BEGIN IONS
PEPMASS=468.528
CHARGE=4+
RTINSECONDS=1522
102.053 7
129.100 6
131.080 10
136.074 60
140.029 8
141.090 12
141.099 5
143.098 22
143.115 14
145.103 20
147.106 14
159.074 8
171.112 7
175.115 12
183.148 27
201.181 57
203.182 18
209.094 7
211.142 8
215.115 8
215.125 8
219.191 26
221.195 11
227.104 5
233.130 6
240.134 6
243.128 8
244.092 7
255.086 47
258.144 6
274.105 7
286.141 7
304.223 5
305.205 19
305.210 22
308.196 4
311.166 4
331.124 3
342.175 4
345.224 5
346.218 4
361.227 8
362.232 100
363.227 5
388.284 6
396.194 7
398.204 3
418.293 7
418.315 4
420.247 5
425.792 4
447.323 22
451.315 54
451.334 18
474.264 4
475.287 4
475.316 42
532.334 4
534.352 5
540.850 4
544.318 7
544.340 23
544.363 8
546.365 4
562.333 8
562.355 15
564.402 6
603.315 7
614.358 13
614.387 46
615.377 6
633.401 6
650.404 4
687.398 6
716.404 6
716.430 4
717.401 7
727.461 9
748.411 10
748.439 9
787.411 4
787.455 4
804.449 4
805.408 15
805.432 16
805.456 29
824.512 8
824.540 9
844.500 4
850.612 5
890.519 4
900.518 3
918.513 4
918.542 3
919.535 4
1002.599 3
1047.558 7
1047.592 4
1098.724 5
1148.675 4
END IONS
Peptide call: (+304.21)-GLSADGIEPLYK(+304.21)
Est. probability: 99%
Competing matches: none found
Modifications: an iTRAQ 8-plex tag on the N-terminus and an iTRAQ 8-plex tag on K12
Monoisotopic mass: 1870.0661 Da
Assignments: 451.315 = y1 | 614.387 = y2 | 727.461 = y3 | 824.512 = y4 | 562.333 = y7^2 | 362.232 = b1 | 475.316 = b2 | 562.355 = b3 | 748.411 = b5 | 805.432 = b6 | 918.513 = b7 | 1047.558 = b8 | 544.340 = b3-H2O | 615.377 = b4-H2O | 787.411 = b6-H2O | 447.323 = a2 | 534.352 = a3 | 890.519 = a7 | 244.092 = internal ADG | 286.141 = internal DGI | 331.124 = internal SADG | 102.053 = E immonium | 136.074 = Y immonium | 305.210 = intact tag

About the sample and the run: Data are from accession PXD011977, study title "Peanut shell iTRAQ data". Sample organism: Arachis hypogaea. Sample conditions: run type: fraction series; material: shell; extract: high-pH reversed-phase peptide fraction; itraq channels: mixed treatment conditions. Cleavage enzyme: trypsin. Acquisition was done on TripleTOF 5600.